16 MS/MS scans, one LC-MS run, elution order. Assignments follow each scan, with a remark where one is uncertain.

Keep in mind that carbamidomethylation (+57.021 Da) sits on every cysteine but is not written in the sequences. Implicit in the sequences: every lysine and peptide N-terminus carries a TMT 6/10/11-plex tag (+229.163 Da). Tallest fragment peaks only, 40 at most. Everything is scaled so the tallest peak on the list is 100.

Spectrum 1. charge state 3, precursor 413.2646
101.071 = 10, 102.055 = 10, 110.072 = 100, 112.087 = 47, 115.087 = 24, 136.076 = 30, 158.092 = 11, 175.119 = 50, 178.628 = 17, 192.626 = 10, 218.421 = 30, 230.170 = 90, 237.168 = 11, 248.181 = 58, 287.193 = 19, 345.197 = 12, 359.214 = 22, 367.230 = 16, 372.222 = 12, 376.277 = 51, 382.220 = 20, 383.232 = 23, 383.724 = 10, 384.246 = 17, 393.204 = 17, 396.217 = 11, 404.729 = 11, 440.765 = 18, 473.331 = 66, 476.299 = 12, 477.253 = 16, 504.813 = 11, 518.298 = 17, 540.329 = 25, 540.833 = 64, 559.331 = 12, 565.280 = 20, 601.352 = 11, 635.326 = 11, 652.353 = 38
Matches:
  GPPQRPK - very high, 99%
Matched intensity: 33%; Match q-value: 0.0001
Peak annotations: 376.277 y1 | 473.331 y2 | 237.168 y2++ | 476.299 y6++ | 287.193 b1 | 384.246 b2 | 383.232 b5++ | 101.071 Imm-Q | 112.087 Imm-R-NH3 | 230.170 intact tag

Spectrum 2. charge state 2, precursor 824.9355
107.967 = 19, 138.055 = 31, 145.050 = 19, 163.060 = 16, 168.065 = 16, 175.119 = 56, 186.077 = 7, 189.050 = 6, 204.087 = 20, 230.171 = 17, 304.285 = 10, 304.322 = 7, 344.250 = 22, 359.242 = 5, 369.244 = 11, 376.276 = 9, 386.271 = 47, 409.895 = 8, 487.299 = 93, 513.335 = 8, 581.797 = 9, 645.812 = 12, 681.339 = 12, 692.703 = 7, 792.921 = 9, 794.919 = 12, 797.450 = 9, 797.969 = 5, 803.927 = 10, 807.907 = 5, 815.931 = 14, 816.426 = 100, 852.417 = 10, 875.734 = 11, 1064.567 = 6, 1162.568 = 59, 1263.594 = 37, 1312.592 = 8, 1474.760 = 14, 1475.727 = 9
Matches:
  RPQGESYDQAIR - very high, 98%
Matched intensity: 63%; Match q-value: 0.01
Peak annotations: 175.119 y1 | 359.242 y3 | 487.299 y4 | 852.417 y7 | 1263.594 y11 | 386.271 b1 | 797.450 b5 | 1162.568 b8 | 581.797 b8++ | 645.812 b9++ | 681.339 b10++ | 1474.760 b11 | 815.931 parent-H2O++ | 816.426 parent-NH3++ | 230.171 intact tag

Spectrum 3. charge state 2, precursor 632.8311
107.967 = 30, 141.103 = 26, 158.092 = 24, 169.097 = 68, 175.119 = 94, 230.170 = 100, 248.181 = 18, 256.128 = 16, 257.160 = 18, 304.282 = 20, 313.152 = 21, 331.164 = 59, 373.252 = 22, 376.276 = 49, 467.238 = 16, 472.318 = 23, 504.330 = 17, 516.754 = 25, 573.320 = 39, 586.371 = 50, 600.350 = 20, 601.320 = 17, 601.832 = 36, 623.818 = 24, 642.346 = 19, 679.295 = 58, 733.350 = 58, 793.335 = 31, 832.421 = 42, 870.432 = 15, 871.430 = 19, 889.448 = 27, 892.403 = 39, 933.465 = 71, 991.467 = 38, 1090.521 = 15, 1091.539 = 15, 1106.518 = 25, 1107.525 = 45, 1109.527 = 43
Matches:
  SCSDNVVVR - very high, 99%
Matched intensity: 39%; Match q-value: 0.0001
Peak annotations: 175.119 y1 | 373.252 y3 | 472.318 y4 | 586.371 y5 | 679.295 b4 | 793.335 b5 | 892.403 b6 | 991.467 b7 | 1090.521 b8 | 158.092 y1-NH3 | 257.160 y2-NH3 | 623.818 parent-H2O++ | 230.170 intact tag

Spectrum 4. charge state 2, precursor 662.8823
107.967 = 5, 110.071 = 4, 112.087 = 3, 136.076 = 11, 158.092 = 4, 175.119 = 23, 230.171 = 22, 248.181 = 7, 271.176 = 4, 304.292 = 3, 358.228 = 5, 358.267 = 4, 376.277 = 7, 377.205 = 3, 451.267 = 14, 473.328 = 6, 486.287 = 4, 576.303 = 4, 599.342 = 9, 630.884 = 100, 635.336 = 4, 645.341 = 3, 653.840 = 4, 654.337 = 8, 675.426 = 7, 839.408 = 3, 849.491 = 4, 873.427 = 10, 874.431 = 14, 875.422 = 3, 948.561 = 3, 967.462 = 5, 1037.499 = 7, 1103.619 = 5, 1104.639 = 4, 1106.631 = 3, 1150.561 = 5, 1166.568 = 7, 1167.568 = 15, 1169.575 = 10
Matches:
  M[Oxidation]VSSPTTK - high, 90%
Matched intensity: 41%; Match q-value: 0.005; Protein match: G-rich sequence factor 1 (Grsf1, A0A8I6G4I5)
Peak annotations: 376.277 y1 | 675.426 y4 | 849.491 y6 | 948.561 y7 | 377.205 b1 | 358.267 y1-H2O | 630.884 parent-CH4SO++ | 230.171 intact tag

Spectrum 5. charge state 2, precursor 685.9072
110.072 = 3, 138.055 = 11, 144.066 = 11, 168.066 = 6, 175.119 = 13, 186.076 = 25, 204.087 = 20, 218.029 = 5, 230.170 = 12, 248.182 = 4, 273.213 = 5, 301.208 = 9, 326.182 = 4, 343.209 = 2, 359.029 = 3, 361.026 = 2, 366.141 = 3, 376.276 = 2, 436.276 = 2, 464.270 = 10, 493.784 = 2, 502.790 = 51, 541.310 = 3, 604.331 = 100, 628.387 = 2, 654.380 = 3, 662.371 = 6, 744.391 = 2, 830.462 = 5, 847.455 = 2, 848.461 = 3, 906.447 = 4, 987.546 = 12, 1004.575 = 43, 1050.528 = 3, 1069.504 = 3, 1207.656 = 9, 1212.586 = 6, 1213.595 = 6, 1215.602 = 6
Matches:
  GVLEHTEK - moderate, 65%
Peak annotations: 376.276 y1 | 628.387 b4 | 110.072 Imm-H | 230.170 intact tag

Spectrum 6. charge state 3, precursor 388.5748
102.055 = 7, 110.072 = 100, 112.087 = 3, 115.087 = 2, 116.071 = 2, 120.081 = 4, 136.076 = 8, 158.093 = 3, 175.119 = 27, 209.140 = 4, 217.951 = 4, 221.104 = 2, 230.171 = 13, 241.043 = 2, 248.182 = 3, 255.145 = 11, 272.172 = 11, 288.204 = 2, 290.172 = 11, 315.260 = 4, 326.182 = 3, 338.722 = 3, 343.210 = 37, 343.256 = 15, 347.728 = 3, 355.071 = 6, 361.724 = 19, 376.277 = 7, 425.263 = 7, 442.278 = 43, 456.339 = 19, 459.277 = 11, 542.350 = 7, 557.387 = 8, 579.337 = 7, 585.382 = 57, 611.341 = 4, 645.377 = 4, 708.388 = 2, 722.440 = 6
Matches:
  LLEHVAPR - very high, 99%
Matched intensity: 82%; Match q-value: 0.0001; Protein match: Signal-induced proliferation-associated protein 1 (Sipa1, Q6I7S1)
Peak annotations: 175.119 y1 | 272.172 y2 | 343.210 y3 | 442.278 y4 | 579.337 y5 | 290.172 y5++ | 343.256 b1 | 456.339 b2 | 585.382 b3 | 722.440 b4 | 361.724 b4++ | 158.093 y1-NH3 | 255.145 y2-NH3 | 326.182 y3-NH3 | 315.260 a1 | 557.387 a3 | 102.055 Imm-E | 110.072 Imm-H | 112.087 Imm-R-NH3 | 230.171 intact tag

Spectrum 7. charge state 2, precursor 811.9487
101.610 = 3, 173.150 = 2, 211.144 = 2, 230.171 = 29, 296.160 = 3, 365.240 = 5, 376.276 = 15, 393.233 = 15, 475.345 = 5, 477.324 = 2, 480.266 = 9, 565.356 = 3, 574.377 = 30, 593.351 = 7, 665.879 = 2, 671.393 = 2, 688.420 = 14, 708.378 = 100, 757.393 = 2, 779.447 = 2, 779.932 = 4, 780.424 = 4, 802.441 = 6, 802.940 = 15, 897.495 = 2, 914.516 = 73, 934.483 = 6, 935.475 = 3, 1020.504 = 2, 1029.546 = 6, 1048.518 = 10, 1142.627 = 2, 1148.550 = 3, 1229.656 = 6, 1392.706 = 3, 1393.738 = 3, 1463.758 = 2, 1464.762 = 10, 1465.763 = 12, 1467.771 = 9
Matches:
  YSLDPENPTK with an M+1 precursor - high, 90%
Matched intensity: 81%
Peak annotations: 376.276 y1 | 477.324 y2 | 574.377 y3 | 688.420 y4 | 914.516 y6 | 1029.546 y7 | 1142.627 y8 | 1229.656 y9 | 393.233 b1 | 480.266 b2 | 593.351 b3 | 708.378 b4 | 1048.518 b7 | 671.393 y4-NH3 | 897.495 y6-NH3 | 365.240 a1 | 565.356 a3 | 802.441 parent-H2O++ | 802.940 parent-NH3++ | 230.171 intact tag

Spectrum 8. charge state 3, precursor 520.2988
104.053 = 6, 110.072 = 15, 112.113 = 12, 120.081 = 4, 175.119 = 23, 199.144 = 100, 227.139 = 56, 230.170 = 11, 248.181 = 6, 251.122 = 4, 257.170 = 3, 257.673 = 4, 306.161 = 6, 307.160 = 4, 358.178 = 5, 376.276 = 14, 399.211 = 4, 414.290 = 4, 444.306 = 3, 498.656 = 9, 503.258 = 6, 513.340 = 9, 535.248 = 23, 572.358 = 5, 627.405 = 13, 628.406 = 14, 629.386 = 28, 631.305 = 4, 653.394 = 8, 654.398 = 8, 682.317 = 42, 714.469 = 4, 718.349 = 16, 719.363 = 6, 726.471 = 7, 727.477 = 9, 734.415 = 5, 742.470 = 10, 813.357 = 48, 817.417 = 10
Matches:
  TLQGIVSQAQER - very high, 99%
Matched intensity: 22%; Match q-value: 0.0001; Protein match: Rab GTPase-binding effector protein 2 (Rabep2, Q5EBC7)
Peak annotations: 175.119 y1 | 503.258 y4 | 631.305 y5 | 718.349 y6 | 817.417 y7 | 444.306 b2 | 572.358 b3 | 629.386 b4 | 742.470 b5 | 307.160 y5-H2O++ | 714.469 a5 | 230.170 intact tag

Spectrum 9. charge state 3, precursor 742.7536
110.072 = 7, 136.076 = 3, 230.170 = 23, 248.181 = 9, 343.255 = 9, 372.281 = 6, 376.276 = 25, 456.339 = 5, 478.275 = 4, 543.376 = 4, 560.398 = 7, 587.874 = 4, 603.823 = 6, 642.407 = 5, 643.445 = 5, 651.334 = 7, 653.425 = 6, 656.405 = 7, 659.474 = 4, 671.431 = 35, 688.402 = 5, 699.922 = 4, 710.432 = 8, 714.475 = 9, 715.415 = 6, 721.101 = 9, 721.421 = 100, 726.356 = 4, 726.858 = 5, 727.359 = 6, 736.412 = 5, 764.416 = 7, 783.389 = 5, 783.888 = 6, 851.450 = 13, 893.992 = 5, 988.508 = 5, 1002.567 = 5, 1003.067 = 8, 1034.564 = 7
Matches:
  M[Oxidation]IKPFFHSLCDK - high, 90%
Matched intensity: 48%; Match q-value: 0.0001
Peak annotations: 376.276 y1 | 651.334 y3 | 764.416 y4 | 851.450 y5 | 988.508 y6 | 688.402 b7++ | 721.421 parent-CH4SO+++ | 110.072 Imm-H | 230.170 intact tag

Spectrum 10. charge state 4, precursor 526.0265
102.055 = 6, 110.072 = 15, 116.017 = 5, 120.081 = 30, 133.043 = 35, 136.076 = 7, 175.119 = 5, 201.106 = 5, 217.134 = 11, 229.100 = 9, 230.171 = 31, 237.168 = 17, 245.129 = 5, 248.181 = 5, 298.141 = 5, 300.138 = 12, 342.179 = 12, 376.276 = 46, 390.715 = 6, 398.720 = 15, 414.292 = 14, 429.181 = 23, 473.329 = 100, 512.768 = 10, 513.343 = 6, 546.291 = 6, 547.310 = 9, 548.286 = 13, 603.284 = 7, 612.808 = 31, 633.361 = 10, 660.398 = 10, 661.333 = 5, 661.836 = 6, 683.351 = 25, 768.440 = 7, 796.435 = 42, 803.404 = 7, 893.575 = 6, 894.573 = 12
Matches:
  GVCHIPMAEPFCPK - very high, 99%
Matched intensity: 85%; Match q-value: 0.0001; Protein match: S-methyl-5'-thioadenosine phosphorylase (Mtap, Q7TP15)
Peak annotations: 376.276 y1 | 473.329 y2 | 237.168 y2++ | 633.361 y3 | 390.715 y4++ | 546.291 b3 | 683.351 b4 | 342.179 b4++ | 796.435 b5 | 398.720 b5++ | 512.768 b7++ | 548.286 b8++ | 612.808 b9++ | 661.333 b10++ | 768.440 a5 | 201.106 int. PM-CO | 217.134 int. PF-CO | 229.100 int. PM | 245.129 int. PF | 298.141 int. AEP | 300.138 int. PMA | 429.181 int. PMAE | 102.055 Imm-E | 110.072 Imm-H | 120.081 Imm-F | 133.043 Imm-C(cam) | 230.171 intact tag | 661.836 b10++ 13C

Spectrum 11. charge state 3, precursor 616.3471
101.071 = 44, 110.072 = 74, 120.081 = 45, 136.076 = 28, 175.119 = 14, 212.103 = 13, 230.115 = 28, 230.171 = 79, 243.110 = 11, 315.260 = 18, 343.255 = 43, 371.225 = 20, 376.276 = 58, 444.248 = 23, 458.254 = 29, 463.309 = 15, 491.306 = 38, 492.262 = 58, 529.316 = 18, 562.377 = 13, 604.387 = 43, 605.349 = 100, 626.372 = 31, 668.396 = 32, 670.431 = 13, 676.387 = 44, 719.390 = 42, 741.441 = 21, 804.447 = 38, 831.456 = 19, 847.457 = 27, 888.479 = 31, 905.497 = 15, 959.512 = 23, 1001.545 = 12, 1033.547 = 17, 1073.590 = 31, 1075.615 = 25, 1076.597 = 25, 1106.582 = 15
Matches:
  NNPIYQFHIDK - very high, 99%
Matched intensity: 45%; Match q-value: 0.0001; Protein match: Calpain-7 (Capn7, Q499T5)
Peak annotations: 376.276 y1 | 491.306 y2 | 604.387 y3 | 741.441 y4 | 371.225 y4++ | 458.254 b2 | 668.396 b4 | 831.456 b5 | 959.512 b6 | 1106.582 b7 | 101.071 Imm-Q | 110.072 Imm-H | 120.081 Imm-F | 136.076 Imm-Y | 230.171 intact tag

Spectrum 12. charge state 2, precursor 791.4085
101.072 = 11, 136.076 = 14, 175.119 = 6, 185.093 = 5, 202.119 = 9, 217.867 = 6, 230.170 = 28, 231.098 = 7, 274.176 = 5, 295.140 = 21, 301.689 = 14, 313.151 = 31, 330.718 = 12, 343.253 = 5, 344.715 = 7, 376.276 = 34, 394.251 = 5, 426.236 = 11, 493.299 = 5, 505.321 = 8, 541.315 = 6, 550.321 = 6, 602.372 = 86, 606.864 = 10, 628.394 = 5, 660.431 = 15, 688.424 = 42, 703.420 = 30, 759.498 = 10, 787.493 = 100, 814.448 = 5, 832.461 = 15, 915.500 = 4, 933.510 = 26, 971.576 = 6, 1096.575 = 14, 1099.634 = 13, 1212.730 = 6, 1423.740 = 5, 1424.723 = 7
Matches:
  NYICAWELQR - low, 60%
Peak annotations: 175.119 y1 | 101.072 Imm-Q | 136.076 Imm-Y | 230.170 intact tag

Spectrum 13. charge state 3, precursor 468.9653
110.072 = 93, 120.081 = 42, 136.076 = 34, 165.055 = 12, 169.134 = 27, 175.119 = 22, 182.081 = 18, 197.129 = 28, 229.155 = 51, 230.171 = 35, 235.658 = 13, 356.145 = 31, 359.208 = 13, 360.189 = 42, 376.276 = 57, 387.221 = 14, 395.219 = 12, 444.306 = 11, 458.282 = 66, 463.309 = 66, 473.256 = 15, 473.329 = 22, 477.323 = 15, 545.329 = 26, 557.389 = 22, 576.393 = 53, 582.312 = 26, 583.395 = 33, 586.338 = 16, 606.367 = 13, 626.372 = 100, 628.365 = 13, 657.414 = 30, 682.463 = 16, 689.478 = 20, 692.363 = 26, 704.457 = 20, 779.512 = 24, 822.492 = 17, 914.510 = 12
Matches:
  EVPAPVLPVVR - very high, 99%
Matched intensity: 27%; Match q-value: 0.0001; Protein match: Ubiquitin carboxyl-terminal hydrolase 39 (Usp39, A6IAA2)
Peak annotations: 175.119 y1 | 235.658 y4++ | 583.395 y5 | 682.463 y6 | 779.512 y7 | 458.282 b2 | 626.372 b4 | 822.492 b6 | 230.171 intact tag

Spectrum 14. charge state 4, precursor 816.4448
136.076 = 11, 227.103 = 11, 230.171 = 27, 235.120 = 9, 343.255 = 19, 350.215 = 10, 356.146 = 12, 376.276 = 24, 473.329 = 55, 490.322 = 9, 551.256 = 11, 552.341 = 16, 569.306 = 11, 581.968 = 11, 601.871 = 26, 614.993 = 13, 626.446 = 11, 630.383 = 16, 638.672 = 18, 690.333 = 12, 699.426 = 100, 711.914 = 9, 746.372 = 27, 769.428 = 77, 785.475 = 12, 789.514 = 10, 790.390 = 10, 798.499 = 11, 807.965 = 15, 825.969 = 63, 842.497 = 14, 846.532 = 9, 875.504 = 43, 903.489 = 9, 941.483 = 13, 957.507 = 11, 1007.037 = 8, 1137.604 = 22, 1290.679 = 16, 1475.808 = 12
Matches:
  KTCEEHQLCVVAVLPHILDTGATGR - high, 90%
Matched intensity: 16%; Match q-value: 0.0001; Protein match: Protein disulfide-isomerase A6 (Pdia6, Q63081)
Peak annotations: 903.489 y9 | 1137.604 y11 | 569.306 y11++ | 581.968 b10+++ | 614.993 b11+++ | 957.507 b12++ | 638.672 b12+++ | 1007.037 b13++ | 230.171 intact tag

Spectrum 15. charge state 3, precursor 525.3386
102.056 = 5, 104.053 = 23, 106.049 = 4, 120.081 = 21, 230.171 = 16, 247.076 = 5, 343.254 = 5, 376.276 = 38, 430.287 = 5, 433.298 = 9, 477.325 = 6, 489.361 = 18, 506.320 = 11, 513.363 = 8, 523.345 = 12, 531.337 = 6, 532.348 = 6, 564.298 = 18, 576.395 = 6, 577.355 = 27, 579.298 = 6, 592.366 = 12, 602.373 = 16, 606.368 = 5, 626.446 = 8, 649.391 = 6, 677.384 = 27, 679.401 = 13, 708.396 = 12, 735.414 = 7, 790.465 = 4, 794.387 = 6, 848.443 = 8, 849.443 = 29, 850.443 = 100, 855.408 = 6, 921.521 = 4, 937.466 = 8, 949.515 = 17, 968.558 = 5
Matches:
  AVLITDGSVLK - high, 90%
Matched intensity: 17%; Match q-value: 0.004; Protein match: Rab proteins geranylgeranyltransferase component A 1 (Chm, P37727)
Peak annotations: 376.276 y1 | 489.361 y2 | 513.363 b3 | 626.446 b4 | 968.558 b8-H2O | 230.171 intact tag

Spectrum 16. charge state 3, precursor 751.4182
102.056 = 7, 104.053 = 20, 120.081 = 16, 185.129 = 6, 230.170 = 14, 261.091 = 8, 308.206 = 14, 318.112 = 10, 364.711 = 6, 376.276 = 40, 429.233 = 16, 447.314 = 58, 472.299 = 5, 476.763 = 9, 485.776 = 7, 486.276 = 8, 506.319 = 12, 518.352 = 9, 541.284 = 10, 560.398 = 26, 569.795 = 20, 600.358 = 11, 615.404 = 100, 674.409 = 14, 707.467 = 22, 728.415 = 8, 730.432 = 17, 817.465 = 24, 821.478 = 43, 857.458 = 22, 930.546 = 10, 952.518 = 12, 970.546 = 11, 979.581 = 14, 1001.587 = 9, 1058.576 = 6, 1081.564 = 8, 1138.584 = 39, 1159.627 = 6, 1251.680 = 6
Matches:
  LYPAFMEGIALSDPAAK - very high, 99%
Matched intensity: 70%; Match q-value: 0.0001; Protein match: Active breakpoint cluster region-related protein (Abr, A0A0G2JTR4)
Peak annotations: 376.276 y1 | 447.314 y2 | 518.352 y3 | 615.404 y4 | 308.206 y4++ | 730.432 y5 | 817.465 y6 | 930.546 y7 | 1001.587 y8 | 506.319 b2 | 674.409 b4 | 821.478 b5 | 952.518 b6 | 1081.564 b7 | 1138.584 b8 | 185.129 int. IA | 261.091 int. ME | 318.112 int. MEG | 102.056 Imm-E | 104.053 Imm-M | 120.081 Imm-F | 230.170 intact tag
Probably co-isolated: ELQQELSTLGSQFLAK [z=3] - 472.299 b2 | 560.398 y3 | 600.358 b3 | 707.467 y4 | 728.415 b4 | 857.458 b5 | 970.546 b6 | 979.581 y7

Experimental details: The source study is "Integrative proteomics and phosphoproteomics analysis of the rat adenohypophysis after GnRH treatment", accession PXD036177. Derived from Rattus norvegicus. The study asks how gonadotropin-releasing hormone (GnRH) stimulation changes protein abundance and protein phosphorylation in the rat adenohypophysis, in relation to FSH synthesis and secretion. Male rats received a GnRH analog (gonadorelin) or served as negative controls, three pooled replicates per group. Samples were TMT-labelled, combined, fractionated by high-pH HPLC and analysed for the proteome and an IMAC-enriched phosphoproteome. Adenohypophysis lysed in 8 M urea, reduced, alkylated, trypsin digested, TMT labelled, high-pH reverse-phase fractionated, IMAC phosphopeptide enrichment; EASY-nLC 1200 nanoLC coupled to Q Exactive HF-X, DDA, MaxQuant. Experimental condition: material: adenohypophysis; multiplexed conditions: negative control and GnRH (gonadorelin) treated. The digestion used trypsin. Fragmentation method: HCD.